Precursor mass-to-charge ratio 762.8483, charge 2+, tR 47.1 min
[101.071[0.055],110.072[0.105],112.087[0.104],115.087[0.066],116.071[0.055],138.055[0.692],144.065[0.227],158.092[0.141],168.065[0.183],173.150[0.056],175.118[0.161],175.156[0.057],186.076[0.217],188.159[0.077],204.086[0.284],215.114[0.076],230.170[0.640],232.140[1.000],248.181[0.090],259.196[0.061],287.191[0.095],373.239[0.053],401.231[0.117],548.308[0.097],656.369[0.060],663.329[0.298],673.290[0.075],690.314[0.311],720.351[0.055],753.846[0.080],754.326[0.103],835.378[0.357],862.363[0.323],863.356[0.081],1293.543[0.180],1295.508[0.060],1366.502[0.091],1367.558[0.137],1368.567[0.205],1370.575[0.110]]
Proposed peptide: (+229.16)-GNFDGDQTNDGR
Chance of being right: 99%
Also possible: none close
Modifications: a TMT 6/10/11-plex tag on the N-terminus | Precursor mass error: +1.1 ppm | Matched intensity: 59% | Backbone bonds with an ion: 7 of 11 | Source protein: Fc gamma binding protein (FCGBP, A0A3Q2I7S8) | Protein positions: 2670-2681 | Measured neutral mass: 1523.682 Da | Termini: one end was not made by the enzyme | Residues the ladder does not order: F3-D4, Q7-D10
Labelled peaks: 101.07: immonium Q; 112.09: immonium R-NH3; 158.09: y1-NH3; 175.12: y1; 215.11: y2-NH3; 230.17: tag ion; 232.14: y2; 259.20: a1; 287.19: b1; 373.24: a2; 401.23: b2; 663.33: b4; 673.29: y6-NH3; 690.31: y6; 720.35: b5; 753.85: precursor-H2O^2; 754.33: precursor-NH3^2; 835.38: b6; 862.36: y8; 1293.54: b10

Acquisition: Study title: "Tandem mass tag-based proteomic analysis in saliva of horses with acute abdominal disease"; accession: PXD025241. Biological source: Equus caballus. Recorded for this sample: material: saliva; mixed conditions: acute abdominal disease and healthy horses with pooled internal standard. Digestion was done with trypsin. Measured on Q Exactive Plus.